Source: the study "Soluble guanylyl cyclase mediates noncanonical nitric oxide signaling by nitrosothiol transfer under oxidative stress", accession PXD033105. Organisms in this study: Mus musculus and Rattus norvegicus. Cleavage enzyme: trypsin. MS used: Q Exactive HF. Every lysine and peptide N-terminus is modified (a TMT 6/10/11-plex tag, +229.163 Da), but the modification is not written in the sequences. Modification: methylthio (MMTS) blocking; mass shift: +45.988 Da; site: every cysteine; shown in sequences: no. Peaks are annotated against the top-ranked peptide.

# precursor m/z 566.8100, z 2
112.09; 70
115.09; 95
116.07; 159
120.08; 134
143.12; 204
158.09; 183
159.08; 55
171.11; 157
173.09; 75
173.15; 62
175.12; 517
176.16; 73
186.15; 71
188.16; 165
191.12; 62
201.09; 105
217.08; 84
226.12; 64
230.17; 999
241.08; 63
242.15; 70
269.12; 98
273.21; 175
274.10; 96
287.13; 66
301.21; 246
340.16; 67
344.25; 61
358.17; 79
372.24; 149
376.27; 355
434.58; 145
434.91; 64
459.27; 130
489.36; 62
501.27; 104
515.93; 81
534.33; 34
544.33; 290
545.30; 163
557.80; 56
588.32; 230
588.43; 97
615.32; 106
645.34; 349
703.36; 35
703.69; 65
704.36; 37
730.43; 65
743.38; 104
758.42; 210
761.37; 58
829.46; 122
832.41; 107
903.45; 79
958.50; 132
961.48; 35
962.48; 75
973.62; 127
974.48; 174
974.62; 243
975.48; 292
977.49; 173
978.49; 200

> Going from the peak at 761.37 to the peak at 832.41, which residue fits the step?
The two peaks differ by 71.04; this matches alanine (A), residue mass 71.04.

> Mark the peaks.
y1 at 175.12; y5 at 545.30; y7 at 761.37; y8 at 832.41; b1 at 301.21; b2 at 372.24; b3 at 459.27; b4 at 588.32; b5 at 645.34; b6 at 758.42; b7 at 829.46; b8 at 958.50; y1-NH3 at 158.09; y2-NH3 at 287.13; y3-NH3 at 358.17; a1 at 273.21; a2 at 344.25; a6 at 730.43; precursor-H2O^2+ at 557.80; internal GLA at 242.15; internal SEG at 274.10; R-NH3 immonium at 112.09; whole tag at 230.17

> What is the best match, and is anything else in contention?
AASEGLAER, 0.99

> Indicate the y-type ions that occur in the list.
y1, y5, y7 and y8.

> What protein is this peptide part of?
tRNA (guanine(26)-N(2))-dimethyltransferase (Trmt1, A0A140UHW6, Rattus norvegicus), residues 570 to 578.

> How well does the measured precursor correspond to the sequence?
Error -2.9 ppm vs. calculated m/z 566.8116.